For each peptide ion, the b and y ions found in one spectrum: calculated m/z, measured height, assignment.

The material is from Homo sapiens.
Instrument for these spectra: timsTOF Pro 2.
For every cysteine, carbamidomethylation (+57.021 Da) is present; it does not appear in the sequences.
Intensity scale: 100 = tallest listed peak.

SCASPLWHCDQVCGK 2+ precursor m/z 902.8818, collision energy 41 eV
319.107 100 b3
364.165 42 y3
591.292 86 y5
802.355 78 b7
866.349 8 y7
1003.408 73 y8
1099.445 90 b9
1189.488 52 y9

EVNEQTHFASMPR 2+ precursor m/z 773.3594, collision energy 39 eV
472.204 100 b4
490.244 69 y4
561.281 84 y5
600.262 77 b5
701.310 38 b6
708.350 31 y6
845.409 84 y7
946.456 48 y8
1074.515 38 y9
1143.506 6 b10
1317.600 36 y11

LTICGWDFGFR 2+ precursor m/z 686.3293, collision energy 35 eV
215.139 41 b2
379.209 56 y3
526.277 38 y4
545.275 49 b5
641.304 100 y5
827.383 79 y6
884.405 62 y7
1044.436 53 y8
1157.520 23 y9
1258.567 33 y10

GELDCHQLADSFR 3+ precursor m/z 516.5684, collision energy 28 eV
409.219 39 y3
477.211 50 b8++
487.246 64 y8++
524.246 69 y4
567.261 63 y9++
595.283 35 y5
624.775 100 y10++
681.317 62 y11++
708.367 84 y6
836.426 56 y7
953.415 63 b8

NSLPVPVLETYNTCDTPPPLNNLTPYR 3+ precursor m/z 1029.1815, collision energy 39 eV
315.166 45 b3
435.235 51 y3
511.287 32 b5
536.283 53 y4
592.825 66 y10++
641.351 100 y11++
820.493 50 b8
877.453 27 y7
949.535 15 b9
1087.589 42 y9
1133.526 40 y19++
1184.642 26 y10
1281.695 44 y11
1288.129 32 y22++
1337.663 35 y23++
1386.189 27 y24++

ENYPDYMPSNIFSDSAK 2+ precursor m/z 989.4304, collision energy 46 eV
244.093 100 b2
420.209 74 y4
619.236 48 b5
881.436 60 y8
968.468 39 y9
1065.521 60 y10
1196.562 47 y11
1359.625 32 y12

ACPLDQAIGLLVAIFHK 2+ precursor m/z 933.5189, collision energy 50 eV
284.172 98 y2
431.240 35 y3
615.361 53 y5
685.297 100 b6
997.619 78 y9
1110.703 61 y10
1181.740 61 y11

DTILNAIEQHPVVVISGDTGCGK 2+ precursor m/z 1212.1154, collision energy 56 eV
421.186 100 y4
443.250 51 b4
522.234 49 y5
557.293 58 b5
628.330 38 b6
694.282 63 y7
741.414 66 b7
781.315 27 y8
870.457 32 b8
1135.574 35 b10

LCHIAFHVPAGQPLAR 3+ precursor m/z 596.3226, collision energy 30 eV
359.240 24 y3
405.235 27 y8++
411.181 26 b3
440.218 100 b7++
454.769 22 y9++
456.293 26 y4
489.753 37 b8++
524.265 27 b4
573.797 8 b10++
584.352 17 y5
595.302 13 b5
641.373 30 y6
712.410 54 y7
742.370 54 b6
757.423 28 y14++
809.463 84 y8
837.438 24 y15++
879.429 11 b7
908.531 36 y9
978.498 36 b8
1075.551 3 b9